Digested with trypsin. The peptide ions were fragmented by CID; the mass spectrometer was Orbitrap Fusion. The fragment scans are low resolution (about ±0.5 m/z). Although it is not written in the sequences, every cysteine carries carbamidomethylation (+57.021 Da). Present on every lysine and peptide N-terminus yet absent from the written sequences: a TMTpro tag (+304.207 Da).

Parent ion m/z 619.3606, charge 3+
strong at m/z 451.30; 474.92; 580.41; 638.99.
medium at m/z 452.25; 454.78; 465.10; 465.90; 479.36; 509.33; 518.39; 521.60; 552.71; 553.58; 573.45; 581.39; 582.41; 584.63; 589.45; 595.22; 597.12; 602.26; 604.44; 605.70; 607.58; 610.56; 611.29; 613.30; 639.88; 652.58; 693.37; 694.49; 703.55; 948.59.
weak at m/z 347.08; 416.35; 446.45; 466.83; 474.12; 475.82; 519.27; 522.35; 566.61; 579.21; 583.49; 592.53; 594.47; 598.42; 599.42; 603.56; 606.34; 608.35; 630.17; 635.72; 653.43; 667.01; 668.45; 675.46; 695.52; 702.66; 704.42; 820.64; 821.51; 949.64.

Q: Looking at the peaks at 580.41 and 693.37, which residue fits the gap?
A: The interval measures 112.96 and matches leucine or isoleucine (L/I), residue mass 113.08.

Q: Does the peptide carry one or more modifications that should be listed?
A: No, nothing to report.

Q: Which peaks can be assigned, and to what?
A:
- y1 +K, 451.30
- y2 +E, 580.41
- y3 +I, 693.37
- y5^2 +SQ, 454.78
- b6, 948.59
- b6^2, 474.92
- b7^2 +S, 518.39
- b9^2 +QI, 638.99
- b10^2 +E, 703.55
- y3-H2O, 675.46
- b6-H2O^2, 465.90
- b8-H2O^2, 573.45
- y1+i, 452.25
- y2+i, 581.39
- b6+i, 949.64

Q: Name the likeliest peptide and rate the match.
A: NLESTVSQIEK [almost certain]

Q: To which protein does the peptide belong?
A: Rho-associated protein kinase 1 (ROCK1, Q13464), residues 476 to 486.

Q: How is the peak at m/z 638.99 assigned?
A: The identity of the m/z 638.99 peak is b9^2: the first 9 residues (NLESTVSQI), charge 2+.